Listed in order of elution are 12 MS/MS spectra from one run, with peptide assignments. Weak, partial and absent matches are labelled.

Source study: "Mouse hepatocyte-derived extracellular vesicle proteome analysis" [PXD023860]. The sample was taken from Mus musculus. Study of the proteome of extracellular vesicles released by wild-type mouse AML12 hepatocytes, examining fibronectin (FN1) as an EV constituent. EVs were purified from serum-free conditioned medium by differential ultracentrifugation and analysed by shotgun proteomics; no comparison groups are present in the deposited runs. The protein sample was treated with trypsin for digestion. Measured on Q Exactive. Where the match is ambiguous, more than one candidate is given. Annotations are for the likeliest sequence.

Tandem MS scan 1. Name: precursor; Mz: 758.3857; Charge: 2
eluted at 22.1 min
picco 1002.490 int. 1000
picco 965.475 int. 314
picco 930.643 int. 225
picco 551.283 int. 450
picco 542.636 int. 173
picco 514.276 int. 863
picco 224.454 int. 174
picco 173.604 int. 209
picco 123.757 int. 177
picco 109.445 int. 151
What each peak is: y4 514.276 | b9 1002.490
Candidate: MATFPPLPM[+15.9949]THTR (confidence 15%) / M[+15.9949]ATFPPLPMTHTR (confidence 10%) / something unlisted (confidence 75%)

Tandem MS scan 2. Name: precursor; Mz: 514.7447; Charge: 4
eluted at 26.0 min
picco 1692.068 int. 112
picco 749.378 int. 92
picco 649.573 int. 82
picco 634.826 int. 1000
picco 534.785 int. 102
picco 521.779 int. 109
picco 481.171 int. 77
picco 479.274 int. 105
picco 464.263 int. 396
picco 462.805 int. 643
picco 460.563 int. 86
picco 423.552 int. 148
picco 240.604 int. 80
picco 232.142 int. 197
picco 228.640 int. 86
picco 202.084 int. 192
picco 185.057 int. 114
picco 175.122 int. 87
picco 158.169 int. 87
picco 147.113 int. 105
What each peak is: y1 +R 175.122 | y2 +G 232.142 | y8 2+ 464.263 | y9 2+ +D 521.779 | y11 2+ +PE 634.826 | y11 3+ 423.552 | y13 2+ +TQ 749.378 | b2 +SN 202.084 | b2-NH3 185.057
Candidate: SNEGGNTQPEDQRKPGEGR (confidence 90%)
PTMs: none
Theoretical neutral mass: 2054.9366 Da
Precursor mass error: +6.4 ppm
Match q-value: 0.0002
Protein: E3 ubiquitin-protein ligase RNF213 (Rnf213, E9Q555)
Species: Mus musculus
Order taken from the database: S1-N2, E3-N6, T7-Q8, P9-E10, Q12-E17

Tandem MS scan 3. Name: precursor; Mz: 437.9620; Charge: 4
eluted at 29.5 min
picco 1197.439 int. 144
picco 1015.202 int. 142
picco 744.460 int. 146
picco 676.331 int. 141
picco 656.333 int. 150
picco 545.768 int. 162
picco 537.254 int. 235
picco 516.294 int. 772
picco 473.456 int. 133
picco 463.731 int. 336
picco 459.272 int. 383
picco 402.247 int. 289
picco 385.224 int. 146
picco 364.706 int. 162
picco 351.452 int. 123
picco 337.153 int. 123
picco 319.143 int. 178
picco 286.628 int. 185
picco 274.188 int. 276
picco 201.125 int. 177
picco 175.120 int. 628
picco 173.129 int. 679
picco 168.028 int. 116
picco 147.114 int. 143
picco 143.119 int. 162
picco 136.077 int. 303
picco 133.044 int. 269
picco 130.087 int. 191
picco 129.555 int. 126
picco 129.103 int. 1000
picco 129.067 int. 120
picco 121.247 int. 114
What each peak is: y1 +R 175.120 | y2 +V 274.188 | y3 +Q 402.247 | y4 +G 459.272 | y5 +G 516.294 | y6 +C[+57.0215] 676.331 | b10 2+ 537.254 | y3-NH3 385.224 | b9-H2O 2+ 463.731 | immonium C(cam) 133.044
Candidate: KGFQASHSTEC[+57.0215]GGQVR (confidence 90%)
PTMs: carbamidomethylation on C11
Theoretical neutral mass: 1747.8060 Da
Precursor mass error: +7.4 ppm
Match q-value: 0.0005
Protein: Bone morphogenetic protein 1 (Bmp1, P98063)
Species: Mus musculus
Order taken from the database: K1-E10

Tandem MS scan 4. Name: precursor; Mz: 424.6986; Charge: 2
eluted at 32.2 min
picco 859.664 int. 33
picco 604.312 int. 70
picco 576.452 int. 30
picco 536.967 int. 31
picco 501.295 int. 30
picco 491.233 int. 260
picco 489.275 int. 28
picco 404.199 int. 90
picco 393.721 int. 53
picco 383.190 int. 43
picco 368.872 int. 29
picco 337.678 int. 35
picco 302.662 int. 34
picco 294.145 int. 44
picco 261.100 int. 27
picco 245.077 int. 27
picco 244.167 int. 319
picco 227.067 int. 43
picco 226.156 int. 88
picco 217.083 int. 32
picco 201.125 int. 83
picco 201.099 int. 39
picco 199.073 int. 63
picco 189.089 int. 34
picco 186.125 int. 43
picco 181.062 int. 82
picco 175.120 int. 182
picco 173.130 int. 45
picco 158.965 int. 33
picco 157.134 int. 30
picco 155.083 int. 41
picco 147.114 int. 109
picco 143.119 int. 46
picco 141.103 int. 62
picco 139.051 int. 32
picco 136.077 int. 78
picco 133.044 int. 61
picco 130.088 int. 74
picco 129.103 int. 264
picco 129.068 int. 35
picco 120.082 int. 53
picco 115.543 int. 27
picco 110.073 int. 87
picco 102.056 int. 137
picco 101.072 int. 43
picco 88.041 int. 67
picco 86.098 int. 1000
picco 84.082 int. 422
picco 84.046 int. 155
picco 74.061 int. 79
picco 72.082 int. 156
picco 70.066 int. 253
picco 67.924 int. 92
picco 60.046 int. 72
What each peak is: y1 +K 147.114 | y2 +P 244.167 | y3 +C[+57.0215] 404.199 | y4 +S 491.233 | y5 +L 604.312 | y5 2+ 302.662 | b2 +ED 245.077 | y1-H2O 129.103 | y1-NH3 130.088 | y2-H2O 226.156 | y5-NH3 2+ 294.145 | b2-H2O 227.067 | a1 102.056 | a2 217.083 | internal-LS-CO 173.130 | internal-LS 201.125 | immonium S 60.046 | immonium P 70.066 | immonium E-H2O 84.046 | immonium K-NH3 84.082 | immonium L/I 86.098 | immonium D 88.041 | immonium C(cam) 133.044
Candidate: EDLSC[+57.0215]PK (confidence 98%)
PTMs: carbamidomethylation on C5
Theoretical neutral mass: 847.3746 Da
Precursor mass error: +9.5 ppm
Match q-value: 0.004
Order taken from the database: E1-D2

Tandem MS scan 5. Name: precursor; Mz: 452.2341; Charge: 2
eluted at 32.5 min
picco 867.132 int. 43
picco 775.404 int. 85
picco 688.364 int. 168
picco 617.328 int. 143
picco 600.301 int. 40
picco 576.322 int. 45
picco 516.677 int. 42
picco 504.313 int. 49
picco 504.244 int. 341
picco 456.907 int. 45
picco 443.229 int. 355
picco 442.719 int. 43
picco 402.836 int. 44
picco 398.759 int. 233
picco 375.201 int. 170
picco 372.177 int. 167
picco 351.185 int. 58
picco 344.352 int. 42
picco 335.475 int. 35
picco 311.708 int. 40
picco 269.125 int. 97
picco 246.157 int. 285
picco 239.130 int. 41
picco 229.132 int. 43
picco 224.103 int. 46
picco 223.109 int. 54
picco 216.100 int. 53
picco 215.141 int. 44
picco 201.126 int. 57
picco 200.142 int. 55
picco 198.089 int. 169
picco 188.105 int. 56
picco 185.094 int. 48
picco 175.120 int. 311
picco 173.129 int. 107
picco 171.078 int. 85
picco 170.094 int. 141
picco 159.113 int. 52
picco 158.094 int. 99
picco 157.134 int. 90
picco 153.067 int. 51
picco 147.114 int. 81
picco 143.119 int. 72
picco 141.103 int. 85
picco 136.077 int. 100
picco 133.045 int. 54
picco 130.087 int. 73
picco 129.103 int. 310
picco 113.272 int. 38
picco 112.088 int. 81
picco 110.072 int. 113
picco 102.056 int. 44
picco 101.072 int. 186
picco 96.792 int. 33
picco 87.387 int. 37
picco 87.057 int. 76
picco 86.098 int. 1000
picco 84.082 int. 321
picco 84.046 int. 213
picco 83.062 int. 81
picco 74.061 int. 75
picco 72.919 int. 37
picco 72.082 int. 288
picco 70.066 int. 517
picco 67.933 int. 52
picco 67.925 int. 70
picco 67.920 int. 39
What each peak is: y1 +R 175.120 | y2 +A 246.157 | y3 +E 375.201 | y4 +E 504.244 | y5 +L 617.328 | y6 +A 688.364 | y7 +S 775.404 | b2 +QS 216.100 | y1-NH3 158.094 | y2-NH3 229.132 | y5-NH3 600.301 | b2-H2O 198.089 | b3-H2O 269.125 | a1 101.072 | a2 188.105 | precursor-H2O 2+ 443.229 | internal-LEE 372.177 | immonium E-H2O 84.046 | immonium L/I 86.098 | immonium E 102.056 | immonium R-NH3 112.088
Candidate: QSALEEAR (confidence 99%)
PTMs: none
Theoretical neutral mass: 902.4458 Da
Precursor mass error: +8.7 ppm
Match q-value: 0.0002
Protein: SPARC-related modular calcium-binding protein 1 (Smoc1, Q8BLY1)
Species: Mus musculus
Order taken from the database: none

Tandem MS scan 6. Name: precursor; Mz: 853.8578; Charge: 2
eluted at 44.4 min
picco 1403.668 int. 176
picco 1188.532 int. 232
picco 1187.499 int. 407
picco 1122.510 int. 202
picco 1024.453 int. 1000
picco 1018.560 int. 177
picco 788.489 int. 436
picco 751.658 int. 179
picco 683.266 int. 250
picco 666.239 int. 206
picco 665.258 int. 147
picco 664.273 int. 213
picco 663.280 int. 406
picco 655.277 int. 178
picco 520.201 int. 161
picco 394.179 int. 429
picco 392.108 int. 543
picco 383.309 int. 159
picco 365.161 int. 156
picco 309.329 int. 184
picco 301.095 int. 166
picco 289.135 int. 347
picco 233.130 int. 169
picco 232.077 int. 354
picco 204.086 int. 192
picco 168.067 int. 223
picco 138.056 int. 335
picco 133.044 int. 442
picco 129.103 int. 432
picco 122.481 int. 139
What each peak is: y3 +C[+57.0215]SK 394.179 | y6 +GPD 663.280 | y9 +PYT 1024.453 | y10 +Y 1187.499 | b2 +C[+57.0215]A 232.077 | b3 +C[+57.0215] 392.108 | b4 +K 520.201 | b5 +Y 683.266 | y1-H2O 129.103 | b5-H2O 665.258 | b5-NH3 666.239 | a1 133.044 | a5 655.277 | internal-C[+57.0215]K 289.135
Candidate: C[+57.0215]AC[+57.0215]KYPYTGPDC[+57.0215]SK (confidence 90%)
PTMs: carbamidomethylation on C1, carbamidomethylation on C3 and carbamidomethylation on C12
Theoretical neutral mass: 1705.6898 Da
Precursor mass error: +6.6 ppm
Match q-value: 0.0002
Protein: Factor VII-activating protease (Habp2, Q8K0D2)
Species: Mus musculus
Order taken from the database: C1-A2, P6-T8, G9-D11, C12-K14

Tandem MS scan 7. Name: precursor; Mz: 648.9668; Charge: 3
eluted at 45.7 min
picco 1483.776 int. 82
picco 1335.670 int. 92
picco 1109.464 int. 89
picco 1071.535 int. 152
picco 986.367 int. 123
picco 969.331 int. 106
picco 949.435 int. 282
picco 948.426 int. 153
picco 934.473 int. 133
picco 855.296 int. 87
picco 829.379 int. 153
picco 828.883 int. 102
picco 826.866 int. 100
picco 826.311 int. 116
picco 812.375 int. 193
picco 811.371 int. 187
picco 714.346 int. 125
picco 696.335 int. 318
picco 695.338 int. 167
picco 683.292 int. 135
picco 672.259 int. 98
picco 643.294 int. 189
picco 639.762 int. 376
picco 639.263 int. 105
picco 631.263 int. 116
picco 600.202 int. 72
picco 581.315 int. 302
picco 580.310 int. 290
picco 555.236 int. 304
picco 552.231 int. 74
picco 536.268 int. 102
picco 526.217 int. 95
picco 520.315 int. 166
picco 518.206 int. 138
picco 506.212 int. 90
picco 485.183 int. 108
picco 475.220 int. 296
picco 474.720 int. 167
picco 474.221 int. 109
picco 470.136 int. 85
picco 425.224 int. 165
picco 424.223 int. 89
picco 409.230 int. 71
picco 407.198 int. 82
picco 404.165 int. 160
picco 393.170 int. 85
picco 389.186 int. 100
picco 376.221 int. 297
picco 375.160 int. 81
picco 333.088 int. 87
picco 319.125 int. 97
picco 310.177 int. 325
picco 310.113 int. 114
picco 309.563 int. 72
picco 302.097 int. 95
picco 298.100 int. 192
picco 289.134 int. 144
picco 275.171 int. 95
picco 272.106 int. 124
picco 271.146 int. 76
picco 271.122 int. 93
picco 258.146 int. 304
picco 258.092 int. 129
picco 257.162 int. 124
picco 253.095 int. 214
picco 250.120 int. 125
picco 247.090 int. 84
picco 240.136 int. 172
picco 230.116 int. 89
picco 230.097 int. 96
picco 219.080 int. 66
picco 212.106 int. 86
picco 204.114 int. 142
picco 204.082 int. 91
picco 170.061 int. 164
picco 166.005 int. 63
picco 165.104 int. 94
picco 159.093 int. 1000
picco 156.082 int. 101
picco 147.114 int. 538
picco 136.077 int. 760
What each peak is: y1 +K 147.114 | y2 +Q 275.171 | y3 +T 376.221 | y8 934.473 | y9 +H 1071.535 | y9 2+ 536.268 | y12 2+ +PC[+57.0215]V 714.346 | y14 2+ +DN 828.883 | b2 +C[+57.0215]K 289.134 | b3 +D 404.165 | b4 +N 518.206 | b8 2+ 506.212 | b11 2+ +GDC[+57.0215] 672.259 | y2-H2O 257.162 | y2-NH3 258.146 | b2-H2O 271.122 | b2-NH3 272.106 | b9-NH3 2+ 526.217 | b14-H2O 2+ 826.866 | precursor-NH3 3+ 643.294 | internal-GDC[+57.0215] 333.088 | y14 2+ isotope 829.379
Candidate: C[+57.0215]KDNPC[+57.0215]VHGDC[+57.0215]LITQK (confidence 99%)
PTMs: carbamidomethylation on C1, carbamidomethylation on C6 and carbamidomethylation on C11
Theoretical neutral mass: 1943.8652 Da
Precursor mass error: +6.9 ppm
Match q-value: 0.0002
Protein: Factor VII-activating protease (Habp2, Q8K0D2)
Species: Mus musculus
Order taken from the database: C1-K2, P5-V7, G9-C11

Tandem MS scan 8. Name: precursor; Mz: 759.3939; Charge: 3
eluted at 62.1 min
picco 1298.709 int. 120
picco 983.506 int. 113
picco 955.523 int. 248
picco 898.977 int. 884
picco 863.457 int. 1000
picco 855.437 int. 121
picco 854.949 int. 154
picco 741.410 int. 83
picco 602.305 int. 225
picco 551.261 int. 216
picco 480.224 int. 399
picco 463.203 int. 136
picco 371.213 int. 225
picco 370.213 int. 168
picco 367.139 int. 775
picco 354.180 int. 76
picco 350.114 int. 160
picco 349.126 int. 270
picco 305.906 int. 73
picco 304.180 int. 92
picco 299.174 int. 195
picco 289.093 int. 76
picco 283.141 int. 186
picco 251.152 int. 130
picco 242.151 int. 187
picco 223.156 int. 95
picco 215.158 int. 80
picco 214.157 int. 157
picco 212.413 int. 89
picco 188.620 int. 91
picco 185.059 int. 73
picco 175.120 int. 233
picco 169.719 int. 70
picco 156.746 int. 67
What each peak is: y1 +R 175.120 | y6 602.305 | y16 2+ 863.457 | y17 2+ +A 898.977 | y18 2+ +L 955.523 | b3 +DNH 367.139 | b4 +L 480.224 | b5 +A 551.261 | y9-NH3 983.506 | y16-NH3 2+ 854.949 | b3-H2O 349.126 | b3-NH3 350.114 | internal-HL-CO 223.156 | internal-HL 251.152 | internal-PGQ 283.141 | internal-APGQ 354.180
Candidate: DNHLAPGQQTTLRIEGNQGAR (confidence 90%)
PTMs: none
Theoretical neutral mass: 2275.1418 Da
Precursor mass error: +8.0 ppm
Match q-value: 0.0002
Protein: Complement C3 (C3, P01027)
Species: Mus musculus
Order taken from the database: D1-H3, P6-E15, G16-A20

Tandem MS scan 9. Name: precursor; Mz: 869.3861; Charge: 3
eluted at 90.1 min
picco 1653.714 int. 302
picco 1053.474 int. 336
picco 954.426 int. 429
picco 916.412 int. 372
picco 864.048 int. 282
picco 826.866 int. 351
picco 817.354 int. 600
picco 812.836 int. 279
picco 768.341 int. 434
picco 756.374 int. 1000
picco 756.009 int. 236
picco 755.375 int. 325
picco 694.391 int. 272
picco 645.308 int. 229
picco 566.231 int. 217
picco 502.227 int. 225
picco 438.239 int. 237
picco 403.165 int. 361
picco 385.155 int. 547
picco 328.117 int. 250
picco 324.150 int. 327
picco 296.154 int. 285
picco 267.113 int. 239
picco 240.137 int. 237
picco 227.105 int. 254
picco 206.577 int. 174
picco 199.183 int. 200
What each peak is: y3 +YQK 438.239 | y5 +QK 694.391 | y13 2+ 826.866 | b3 +DTW 403.165 | b4 +V 502.227 | b6 +EH 768.341 | b7 +W 954.426 | b3-H2O 385.155
Candidate: DTWVEHWPEAEEC[+57.0215]QDQKYQK (confidence 90%)
PTMs: carbamidomethylation on C13
Theoretical neutral mass: 2605.1180 Da
Precursor mass error: +7.1 ppm
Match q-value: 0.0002
Protein: Complement C3 (C3, P01027)
Species: Mus musculus
Order taken from the database: D1-W3, E5-H6, P8-D15, Q16-K17, Y18-K20

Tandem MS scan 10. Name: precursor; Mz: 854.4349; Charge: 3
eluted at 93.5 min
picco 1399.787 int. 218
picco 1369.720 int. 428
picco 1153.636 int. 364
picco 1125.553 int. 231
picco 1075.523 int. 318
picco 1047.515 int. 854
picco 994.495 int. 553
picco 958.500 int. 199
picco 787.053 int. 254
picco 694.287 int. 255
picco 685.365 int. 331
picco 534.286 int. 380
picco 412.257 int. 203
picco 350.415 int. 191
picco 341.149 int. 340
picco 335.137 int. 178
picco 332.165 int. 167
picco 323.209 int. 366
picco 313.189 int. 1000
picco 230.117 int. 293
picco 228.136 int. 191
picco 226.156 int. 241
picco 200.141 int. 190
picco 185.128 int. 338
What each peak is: y5 534.286 | y10 1047.515 | y13 +PPK 1369.720 | y13 2+ 685.365 | y19 2+ 1075.523 | b2 +AI 185.128 | b3 +Q 313.189 | b4 +V 412.257 | internal-QV-CO 200.141 | internal-PK 226.156 | internal-QV 228.136 | internal-PPK 323.209 | internal-PDQ 341.149
Candidate: AIQVYYNPDQPPKPGMIDSATQK (confidence 90%)
PTMs: none
Theoretical neutral mass: 2560.2632 Da
Precursor mass error: +7.7 ppm
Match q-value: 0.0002
Protein: Fibrinogen gamma chain (Fgg, Q8VCM7)
Species: Mus musculus
Order taken from the database: A1-I2, Y5-Q10, P11-K13, P14-D18, S19-K23

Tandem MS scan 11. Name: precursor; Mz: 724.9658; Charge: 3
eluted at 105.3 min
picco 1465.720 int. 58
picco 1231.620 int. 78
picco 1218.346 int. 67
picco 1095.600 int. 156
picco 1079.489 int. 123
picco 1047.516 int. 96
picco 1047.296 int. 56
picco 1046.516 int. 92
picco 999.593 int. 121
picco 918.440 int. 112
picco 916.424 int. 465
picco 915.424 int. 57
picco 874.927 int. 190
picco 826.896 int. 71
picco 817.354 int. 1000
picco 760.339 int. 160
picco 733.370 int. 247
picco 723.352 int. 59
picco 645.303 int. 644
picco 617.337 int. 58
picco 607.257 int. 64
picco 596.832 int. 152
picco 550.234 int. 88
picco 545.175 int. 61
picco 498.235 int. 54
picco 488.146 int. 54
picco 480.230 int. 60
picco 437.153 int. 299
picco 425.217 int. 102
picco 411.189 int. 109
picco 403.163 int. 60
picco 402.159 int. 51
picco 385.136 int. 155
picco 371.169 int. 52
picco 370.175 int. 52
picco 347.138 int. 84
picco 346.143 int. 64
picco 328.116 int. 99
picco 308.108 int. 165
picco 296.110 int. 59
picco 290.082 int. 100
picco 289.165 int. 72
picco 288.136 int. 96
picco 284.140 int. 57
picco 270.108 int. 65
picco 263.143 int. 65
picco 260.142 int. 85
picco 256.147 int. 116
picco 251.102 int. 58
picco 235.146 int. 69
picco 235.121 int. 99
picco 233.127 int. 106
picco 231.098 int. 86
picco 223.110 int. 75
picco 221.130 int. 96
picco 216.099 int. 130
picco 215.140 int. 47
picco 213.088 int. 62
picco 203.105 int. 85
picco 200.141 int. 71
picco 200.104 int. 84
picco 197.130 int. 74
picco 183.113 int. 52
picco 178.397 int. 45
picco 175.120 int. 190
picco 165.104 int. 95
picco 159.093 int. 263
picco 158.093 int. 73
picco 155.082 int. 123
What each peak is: y1 +R 175.120 | y3 +SY 425.217 | y5 +GY 645.303 | y6 +D 760.339 | y7 +G 817.354 | y8 +V 916.424 | y9 +Y 1079.489 | b2 +FC[+57.0215] 308.108 | b3 +E 437.153 | b4 +I 550.234 | b5 +G 607.257 | y1-NH3 158.093 | internal-GP 155.082 | internal-PD 213.088 | internal-YS-CO 223.110 | internal-YS 251.102 | internal-GPD 270.108 | internal-C[+57.0215]E 290.082 | internal-PDD 328.116 | internal-GPDD 385.136 | internal-PDDC[+57.0215] 488.146
Candidate: FC[+57.0215]EIGPDDC[+57.0215]YVGDGYSYR (confidence 99%)
PTMs: carbamidomethylation on C2 and carbamidomethylation on C9
Theoretical neutral mass: 2171.8565 Da
Precursor mass error: +8.8 ppm
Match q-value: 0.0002
Protein: Factor VII-activating protease (Habp2, Q8K0D2)
Species: Mus musculus
Order taken from the database: F1-C2, P6-C9, G14-Y15, S16-Y17

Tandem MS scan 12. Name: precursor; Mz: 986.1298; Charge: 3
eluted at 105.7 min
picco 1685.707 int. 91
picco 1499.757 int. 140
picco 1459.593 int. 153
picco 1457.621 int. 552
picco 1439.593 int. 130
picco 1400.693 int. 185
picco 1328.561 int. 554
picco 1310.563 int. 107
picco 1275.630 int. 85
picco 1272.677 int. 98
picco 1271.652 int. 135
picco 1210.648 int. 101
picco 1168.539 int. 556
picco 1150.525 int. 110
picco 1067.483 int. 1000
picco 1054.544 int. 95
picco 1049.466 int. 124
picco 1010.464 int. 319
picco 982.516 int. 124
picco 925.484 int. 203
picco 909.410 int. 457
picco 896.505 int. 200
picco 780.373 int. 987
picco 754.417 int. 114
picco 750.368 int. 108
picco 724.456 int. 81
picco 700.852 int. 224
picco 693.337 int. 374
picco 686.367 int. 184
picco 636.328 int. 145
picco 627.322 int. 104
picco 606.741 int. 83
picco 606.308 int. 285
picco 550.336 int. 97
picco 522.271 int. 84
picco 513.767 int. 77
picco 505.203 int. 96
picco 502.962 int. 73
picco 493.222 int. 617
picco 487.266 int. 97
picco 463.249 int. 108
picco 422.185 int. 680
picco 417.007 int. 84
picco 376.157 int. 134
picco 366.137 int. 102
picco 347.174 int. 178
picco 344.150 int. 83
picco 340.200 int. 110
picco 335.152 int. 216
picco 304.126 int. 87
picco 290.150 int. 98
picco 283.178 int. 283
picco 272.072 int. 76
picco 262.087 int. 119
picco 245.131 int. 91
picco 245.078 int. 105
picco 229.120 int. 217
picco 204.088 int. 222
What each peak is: y2 +C[+57.0215]R 335.152 | y3 +S 422.185 | y4 +A 493.222 | y5 +L 606.308 | y6 +S 693.337 | y7 +S 780.373 | y8 +E 909.410 | y9 +T 1010.464 | y10 +G 1067.483 | y11 +T 1168.539 | y12 +C[+57.0215] 1328.561 | y13 +E 1457.621 | y15 +EV 1685.707 | b3 +AAF 290.150 | b4 +G 347.174 | b8 686.367 | b10 +PI 896.505 | b11 2+ +M[+15.9949] 522.271 | b13 +LD 1271.652 | b13 2+ 636.328 | b14 +E 1400.693 | b14 2+ 700.852 | b15 +V 1499.757 | y10-H2O 1049.466 | y11-H2O 1150.525 | y12-H2O 1310.563 | y13-H2O 1439.593 | b11-NH3 2+ 513.767 | b13-H2O 2+ 627.322 | internal-LD 229.120 | internal-DE 245.078 | internal-C[+57.0215]T 262.087 | internal-PGK 283.178 | internal-GPGK 340.200 | internal-M[+15.9949]LD 376.157 | internal-M[+15.9949]LDE 505.203 | internal-PGKGPI 550.336
Candidate: AAFGPGKGPIM[+15.9949]LDEVEC[+57.0215]TGTESSLASC[+57.0215]R (confidence 99%)
PTMs: oxidation on M11, carbamidomethylation on C17 and carbamidomethylation on C27
Theoretical neutral mass: 2955.3412 Da
Precursor mass error: +8.9 ppm
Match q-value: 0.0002
Protein: Galectin-3-binding protein (Lgals3bp, Q07797)
Species: Mus musculus
Order taken from the database: A1-F3, P5-G8, P9-I10, L12-D13, C27-R28